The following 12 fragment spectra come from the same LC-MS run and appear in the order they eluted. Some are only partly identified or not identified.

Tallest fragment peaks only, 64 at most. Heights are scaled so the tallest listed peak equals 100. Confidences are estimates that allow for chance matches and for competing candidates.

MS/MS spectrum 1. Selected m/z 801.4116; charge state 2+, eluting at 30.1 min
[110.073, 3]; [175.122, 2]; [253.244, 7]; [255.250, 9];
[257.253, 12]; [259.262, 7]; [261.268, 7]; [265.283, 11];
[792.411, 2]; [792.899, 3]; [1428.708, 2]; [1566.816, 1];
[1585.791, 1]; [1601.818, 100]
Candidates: {"(tmtpro)-QLQQHEEETR": 0.60}
Peak annotations:
* 110.073 = H immonium
* 175.122 = y1
* 792.411 = precursor-H2O++
* 792.899 = precursor-NH3++
* 1601.818 = precursor

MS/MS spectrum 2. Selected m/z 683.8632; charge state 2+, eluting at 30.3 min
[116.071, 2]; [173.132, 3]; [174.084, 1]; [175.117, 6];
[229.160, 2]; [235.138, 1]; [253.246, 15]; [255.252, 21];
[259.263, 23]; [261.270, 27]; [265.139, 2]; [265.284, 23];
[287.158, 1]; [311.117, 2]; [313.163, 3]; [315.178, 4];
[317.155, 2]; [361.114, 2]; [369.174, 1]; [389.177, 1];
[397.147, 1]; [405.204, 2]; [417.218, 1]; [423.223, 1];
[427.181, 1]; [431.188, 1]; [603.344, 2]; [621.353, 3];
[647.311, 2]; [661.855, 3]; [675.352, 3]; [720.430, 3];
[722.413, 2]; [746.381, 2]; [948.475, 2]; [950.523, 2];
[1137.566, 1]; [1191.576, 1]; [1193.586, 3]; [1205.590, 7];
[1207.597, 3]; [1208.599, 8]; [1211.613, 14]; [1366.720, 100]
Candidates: {"(tmtpro)-NTTVTEQNR": 0.90}
Peak annotations:
* 175.117 = y1
* 417.218 = y3
* 603.344 = b3-H2O
* 621.353 = b3
* 647.311 = y5
* 675.352 = precursor-NH3++
* 720.430 = b4
* 746.381 = y6
* 948.475 = y8
* 950.523 = b6
* 1366.720 = precursor

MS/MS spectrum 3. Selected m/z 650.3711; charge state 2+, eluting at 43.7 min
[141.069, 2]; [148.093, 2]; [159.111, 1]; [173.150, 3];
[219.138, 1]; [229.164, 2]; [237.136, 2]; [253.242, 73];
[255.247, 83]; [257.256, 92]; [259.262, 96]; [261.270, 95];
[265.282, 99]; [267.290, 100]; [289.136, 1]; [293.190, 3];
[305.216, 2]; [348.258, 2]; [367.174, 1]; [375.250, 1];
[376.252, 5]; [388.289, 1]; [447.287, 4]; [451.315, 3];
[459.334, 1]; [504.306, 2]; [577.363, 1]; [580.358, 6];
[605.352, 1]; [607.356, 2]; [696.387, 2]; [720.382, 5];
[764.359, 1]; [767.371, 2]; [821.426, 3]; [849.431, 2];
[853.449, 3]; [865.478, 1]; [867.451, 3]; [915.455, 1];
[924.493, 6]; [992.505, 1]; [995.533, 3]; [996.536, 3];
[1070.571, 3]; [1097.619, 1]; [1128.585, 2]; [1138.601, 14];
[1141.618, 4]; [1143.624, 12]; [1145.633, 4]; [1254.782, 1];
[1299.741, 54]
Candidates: {"(tmtpro)-AAGTDEK(tmtpro)": 0.90}
Peak annotations:
* 348.258 = a1
* 376.252 = b1
* 447.287 = b2
* 451.315 = y1
* 504.306 = b3
* 577.363 = a4
* 580.358 = y2
* 605.352 = b4
* 720.382 = b5
* 821.426 = a6
* 849.431 = b6
* 853.449 = y5
* 924.493 = y6
* 1299.741 = precursor

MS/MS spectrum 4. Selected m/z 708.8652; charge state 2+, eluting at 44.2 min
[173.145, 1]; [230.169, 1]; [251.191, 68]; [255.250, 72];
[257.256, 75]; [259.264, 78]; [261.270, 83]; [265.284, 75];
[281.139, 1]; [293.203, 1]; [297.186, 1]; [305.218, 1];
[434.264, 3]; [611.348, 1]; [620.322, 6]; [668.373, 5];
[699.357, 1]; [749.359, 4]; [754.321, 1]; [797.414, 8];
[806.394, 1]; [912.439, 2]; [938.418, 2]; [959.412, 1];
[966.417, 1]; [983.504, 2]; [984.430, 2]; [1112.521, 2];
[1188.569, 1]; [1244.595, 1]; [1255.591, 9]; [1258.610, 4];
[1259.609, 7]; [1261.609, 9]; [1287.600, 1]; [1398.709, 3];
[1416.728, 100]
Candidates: {"(tmtpro)-EADEGC(cam)K(tmtpro)": 0.90}
Peak annotations:
* 434.264 = b1
* 611.348 = y2
* 620.322 = b3
* 668.373 = y3
* 749.359 = b4
* 797.414 = y4
* 806.394 = b5
* 912.439 = y5
* 938.418 = a6
* 966.417 = b6
* 1416.728 = precursor

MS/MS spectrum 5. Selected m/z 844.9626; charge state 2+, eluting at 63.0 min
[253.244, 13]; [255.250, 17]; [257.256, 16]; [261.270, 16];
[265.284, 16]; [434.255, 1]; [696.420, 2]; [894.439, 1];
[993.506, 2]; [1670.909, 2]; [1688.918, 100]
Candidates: {"(tmtpro)-EETTEVSASK(tmtpro)": 0.90}
Peak annotations:
* 434.255 = b1
* 696.420 = y4
* 894.439 = b5
* 993.506 = b6
* 1688.918 = precursor

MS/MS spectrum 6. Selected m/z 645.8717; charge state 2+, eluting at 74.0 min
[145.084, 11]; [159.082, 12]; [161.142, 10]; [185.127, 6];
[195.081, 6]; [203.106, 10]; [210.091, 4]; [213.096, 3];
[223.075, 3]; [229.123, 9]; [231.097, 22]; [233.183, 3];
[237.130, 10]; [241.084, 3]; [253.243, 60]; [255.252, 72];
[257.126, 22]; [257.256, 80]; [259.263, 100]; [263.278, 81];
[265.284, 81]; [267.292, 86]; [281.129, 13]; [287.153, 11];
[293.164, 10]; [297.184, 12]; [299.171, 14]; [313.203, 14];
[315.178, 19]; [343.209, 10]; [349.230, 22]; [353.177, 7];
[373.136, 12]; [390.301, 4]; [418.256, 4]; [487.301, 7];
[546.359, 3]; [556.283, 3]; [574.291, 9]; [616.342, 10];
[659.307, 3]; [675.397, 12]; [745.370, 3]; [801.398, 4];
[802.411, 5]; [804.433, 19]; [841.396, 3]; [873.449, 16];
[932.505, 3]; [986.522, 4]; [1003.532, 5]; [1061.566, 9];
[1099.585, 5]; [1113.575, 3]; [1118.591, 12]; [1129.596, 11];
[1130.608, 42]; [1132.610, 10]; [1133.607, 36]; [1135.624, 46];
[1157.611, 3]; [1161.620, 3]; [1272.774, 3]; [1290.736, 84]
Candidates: {"(tmtpro)-LAGEEQALR": 0.90}
Peak annotations:
* 390.301 = a1
* 487.301 = y4
* 546.359 = b3
* 616.342 = y5
* 675.397 = b4
* 745.370 = y6
* 802.411 = y7
* 804.433 = b5
* 873.449 = y8
* 932.505 = b6
* 986.522 = b7-NH3
* 1003.532 = b7
* 1099.585 = b8-NH3
* 1290.736 = precursor

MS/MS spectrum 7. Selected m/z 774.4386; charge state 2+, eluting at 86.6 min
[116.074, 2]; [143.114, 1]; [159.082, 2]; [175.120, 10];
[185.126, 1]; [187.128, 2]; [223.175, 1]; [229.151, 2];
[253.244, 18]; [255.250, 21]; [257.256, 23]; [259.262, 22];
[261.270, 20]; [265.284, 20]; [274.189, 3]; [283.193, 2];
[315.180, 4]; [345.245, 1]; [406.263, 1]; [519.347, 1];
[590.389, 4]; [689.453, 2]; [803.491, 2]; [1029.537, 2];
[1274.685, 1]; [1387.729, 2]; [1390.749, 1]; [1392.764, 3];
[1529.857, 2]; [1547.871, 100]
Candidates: {"(tmtpro)-TIAVNQVEDVR": 0.90}
Peak annotations:
* 175.120 = y1
* 274.189 = y2
* 406.263 = b1
* 519.347 = b2
* 590.389 = b3
* 689.453 = b4
* 803.491 = b5
* 1029.537 = y9
* 1274.685 = b9
* 1547.871 = precursor

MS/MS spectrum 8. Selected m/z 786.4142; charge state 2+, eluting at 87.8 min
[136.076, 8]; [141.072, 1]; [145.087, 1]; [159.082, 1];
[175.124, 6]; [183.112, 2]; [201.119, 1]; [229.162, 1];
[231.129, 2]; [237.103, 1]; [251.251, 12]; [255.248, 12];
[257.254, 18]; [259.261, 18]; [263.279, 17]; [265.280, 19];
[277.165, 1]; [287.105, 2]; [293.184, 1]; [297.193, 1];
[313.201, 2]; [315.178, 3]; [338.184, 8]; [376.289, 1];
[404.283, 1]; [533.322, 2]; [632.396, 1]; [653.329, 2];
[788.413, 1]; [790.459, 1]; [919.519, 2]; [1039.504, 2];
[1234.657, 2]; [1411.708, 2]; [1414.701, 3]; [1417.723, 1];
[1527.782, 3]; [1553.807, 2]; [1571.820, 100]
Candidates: {"(tmtpro)-VEVGTEVTDYR": 0.90}
Peak annotations:
* 136.076 = Y immonium
* 338.184 = y2
* 376.289 = a1
* 404.283 = b1
* 533.322 = b2
* 632.396 = b3
* 653.329 = y5
* 790.459 = b5
* 919.519 = b6
* 1039.504 = y9
* 1234.657 = b9
* 1571.820 = precursor

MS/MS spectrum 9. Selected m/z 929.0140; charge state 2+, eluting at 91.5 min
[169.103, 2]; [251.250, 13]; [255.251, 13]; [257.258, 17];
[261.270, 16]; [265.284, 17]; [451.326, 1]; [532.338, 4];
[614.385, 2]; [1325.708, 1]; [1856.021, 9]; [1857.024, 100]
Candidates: {"(tmtpro)-QVPEGEDIAYK(tmtpro)": 0.90}
Peak annotations:
* 451.326 = y1
* 532.338 = b2
* 614.385 = y2
* 1325.708 = y9
* 1857.024 = precursor

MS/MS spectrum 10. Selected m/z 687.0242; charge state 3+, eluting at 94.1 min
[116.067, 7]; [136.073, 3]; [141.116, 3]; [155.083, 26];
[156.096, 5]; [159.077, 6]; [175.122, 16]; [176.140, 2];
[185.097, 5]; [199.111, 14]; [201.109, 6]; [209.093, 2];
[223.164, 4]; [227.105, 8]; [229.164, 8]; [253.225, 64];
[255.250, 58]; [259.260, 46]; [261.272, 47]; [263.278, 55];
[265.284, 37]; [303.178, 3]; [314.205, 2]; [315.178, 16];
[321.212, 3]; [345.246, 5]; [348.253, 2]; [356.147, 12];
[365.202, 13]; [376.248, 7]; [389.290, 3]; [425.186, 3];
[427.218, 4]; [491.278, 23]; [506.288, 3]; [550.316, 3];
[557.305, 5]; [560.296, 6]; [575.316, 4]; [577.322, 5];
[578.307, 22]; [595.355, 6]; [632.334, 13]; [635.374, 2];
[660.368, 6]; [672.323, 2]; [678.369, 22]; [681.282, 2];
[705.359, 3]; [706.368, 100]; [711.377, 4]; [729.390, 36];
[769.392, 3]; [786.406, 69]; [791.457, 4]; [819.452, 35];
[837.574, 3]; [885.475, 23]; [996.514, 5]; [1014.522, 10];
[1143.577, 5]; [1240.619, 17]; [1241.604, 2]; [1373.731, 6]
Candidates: {"(tmtpro)-ADSQIPEEVGPGEASLR": 0.99}
Peak annotations:
* 155.083 = int GP
* 159.077 = int AS
* 175.122 = y1
* 348.253 = a1
* 356.147 = int PEE
* 365.202 = y7++
* 376.248 = b1
* 491.278 = b2
* 550.316 = a3
* 557.305 = y5-H2O
* 560.296 = b3-H2O
* 575.316 = y5
* 578.307 = b3
* 632.334 = y6
* 678.369 = a4
* 706.368 = b4
* 711.377 = y7-H2O
* 729.390 = y7
* 769.392 = y8-NH3
* 786.406 = y8
* 791.457 = a5
* 819.452 = b5
* 885.475 = y9
* 996.514 = y10-H2O
* 1014.522 = y10
* 1143.577 = y11
* 1240.619 = y12

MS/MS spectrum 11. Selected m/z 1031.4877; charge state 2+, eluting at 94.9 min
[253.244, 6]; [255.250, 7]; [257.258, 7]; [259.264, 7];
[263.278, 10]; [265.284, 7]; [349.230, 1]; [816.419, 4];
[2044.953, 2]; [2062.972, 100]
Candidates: {"(tmtpro)-ADNFEYSDPVDGSVSR": 0.60}
Peak annotations:
* 816.419 = y8

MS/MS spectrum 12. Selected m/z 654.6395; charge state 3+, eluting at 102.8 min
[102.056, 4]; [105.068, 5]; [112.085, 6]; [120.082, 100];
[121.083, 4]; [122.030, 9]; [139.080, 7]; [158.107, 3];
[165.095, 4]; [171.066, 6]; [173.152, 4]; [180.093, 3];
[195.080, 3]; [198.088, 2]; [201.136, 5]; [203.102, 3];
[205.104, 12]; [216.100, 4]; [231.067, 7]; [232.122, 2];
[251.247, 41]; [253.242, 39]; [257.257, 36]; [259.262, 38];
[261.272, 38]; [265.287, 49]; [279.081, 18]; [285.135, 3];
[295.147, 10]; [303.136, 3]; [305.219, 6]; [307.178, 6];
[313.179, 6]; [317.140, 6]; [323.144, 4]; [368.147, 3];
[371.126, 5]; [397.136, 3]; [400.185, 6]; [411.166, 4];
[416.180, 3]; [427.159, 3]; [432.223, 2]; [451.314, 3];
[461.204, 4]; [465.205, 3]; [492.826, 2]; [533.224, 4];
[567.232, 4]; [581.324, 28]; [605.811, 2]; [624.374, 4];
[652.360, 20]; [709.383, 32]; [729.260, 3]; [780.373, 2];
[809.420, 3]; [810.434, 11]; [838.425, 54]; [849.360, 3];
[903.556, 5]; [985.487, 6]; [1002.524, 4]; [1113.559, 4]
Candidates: {"(tmtpro)-FEAGEFQPSQSTENS": 0.90}
Peak annotations:
* 102.056 = E immonium
* 120.082 = F immonium
* 400.185 = int PSQS
* 581.324 = b2
* 624.374 = a3
* 652.360 = b3
* 709.383 = b4
* 810.434 = a5
* 838.425 = b5
* 849.360 = y8
* 985.487 = b6
* 1113.559 = b7

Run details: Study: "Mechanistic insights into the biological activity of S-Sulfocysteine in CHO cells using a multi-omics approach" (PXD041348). This one is from Cricetulus griseus. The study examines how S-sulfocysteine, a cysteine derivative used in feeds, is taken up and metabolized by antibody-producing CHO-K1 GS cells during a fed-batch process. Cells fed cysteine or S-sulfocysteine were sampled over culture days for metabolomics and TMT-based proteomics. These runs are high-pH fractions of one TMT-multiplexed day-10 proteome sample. Conditions of this sample: run type: fraction series; strain: CHO-K1 GS; material: cells; extract: tryptic peptides, high pH reversed-phase fraction; fraction: fraction 1. The digest was prepared with trypsin. The instrument was timsTOF Pro.